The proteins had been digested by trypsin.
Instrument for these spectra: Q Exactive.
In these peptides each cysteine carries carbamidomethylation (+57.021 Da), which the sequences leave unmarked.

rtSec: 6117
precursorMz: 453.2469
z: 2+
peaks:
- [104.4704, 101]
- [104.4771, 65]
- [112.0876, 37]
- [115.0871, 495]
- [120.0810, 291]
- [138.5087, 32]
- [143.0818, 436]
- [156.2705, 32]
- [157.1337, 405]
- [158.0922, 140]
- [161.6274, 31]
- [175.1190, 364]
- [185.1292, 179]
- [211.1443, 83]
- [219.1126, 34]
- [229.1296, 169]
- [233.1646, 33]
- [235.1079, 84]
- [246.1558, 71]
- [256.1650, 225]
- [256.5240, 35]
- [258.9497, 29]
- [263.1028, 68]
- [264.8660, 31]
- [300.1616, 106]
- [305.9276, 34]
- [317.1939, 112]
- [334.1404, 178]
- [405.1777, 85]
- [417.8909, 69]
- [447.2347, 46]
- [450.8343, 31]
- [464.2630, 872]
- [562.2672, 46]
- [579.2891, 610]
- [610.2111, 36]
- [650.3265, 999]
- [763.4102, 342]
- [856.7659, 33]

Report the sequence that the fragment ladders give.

With m/z 453.2469 and charge 2+, the precursor has a neutral mass of 904.479 Da.

y ladder (C-terminus first), start = water + proton (19.018):
y1 175.1190: +156.1012 = R
y2 246.1558: +71.0368 = A
y3 317.1939: +71.0381 = A
y4 464.2630: +147.0691 = F
y5 579.2891: +115.0261 = D
y6 650.3265: +71.0374 = A
y7 763.4102: +113.0837 = L/I
From the final y ion to the full peptide (MH+): 142.08 = perhaps A + A

The b series goes from the N-terminus, and its starting value is a proton (1.007):
b2 143.0818: +142.0745 = perhaps A + A
b3 256.1650: +113.0832 = L/I

What the steps support is <gap 142.0745>LADFAAR; they leave the rest open. I and L are not distinguished.

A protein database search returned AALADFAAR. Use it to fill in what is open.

Gap 142.0745 -> AA (142.074)
The peptide's calculated mass is 904.477 Da.

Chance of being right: 99%
Assigned peaks:
650.3265 → y6
464.2630 → y4
579.2891 → y5
115.0871 → a2
143.0818 → b2
157.1337 → int(AL-CO)
175.1190 → y1
763.4102 → y7
120.0810 → immonium F
256.1650 → b3
185.1292 → int(AL)
334.1404 → int(ADF)
229.1296 → y2-NH3
158.0922 → y1-NH3
317.1939 → y3
405.1777 → int(ADFA)
235.1079 → int(DF-CO)
246.1558 → y2
263.1028 → int(DF)
562.2672 → y5-NH3
447.2347 → y4-NH3
112.0876 → immonium R-NH3
219.1126 → int(FA)